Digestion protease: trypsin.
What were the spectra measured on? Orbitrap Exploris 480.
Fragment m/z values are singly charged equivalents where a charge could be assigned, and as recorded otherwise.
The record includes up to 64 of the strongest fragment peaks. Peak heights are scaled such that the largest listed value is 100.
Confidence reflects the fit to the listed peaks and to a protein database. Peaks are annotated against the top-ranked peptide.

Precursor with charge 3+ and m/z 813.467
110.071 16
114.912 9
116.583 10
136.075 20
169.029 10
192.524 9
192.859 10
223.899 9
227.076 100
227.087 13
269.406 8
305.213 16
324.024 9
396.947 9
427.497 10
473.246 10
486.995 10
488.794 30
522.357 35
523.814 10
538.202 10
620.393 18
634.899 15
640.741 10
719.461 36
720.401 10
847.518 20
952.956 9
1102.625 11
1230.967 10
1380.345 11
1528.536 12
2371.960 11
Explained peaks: [(522.357, "y2"), (620.393, "b3"), (719.461, "b4"), (847.518, "b5"), (110.071, "immonium H"), (136.075, "immonium Y"), (305.213, "tag ion")]
Assignment: (+304.21)-ITTVQQAIDYATAHVK(+304.21)A 90%
Modifications: a TMTpro tag on the N-terminus and a TMTpro tag on K16; Molecular formula: C97[13C]14H182N24[15N]4O32; Explained intensity: 30%; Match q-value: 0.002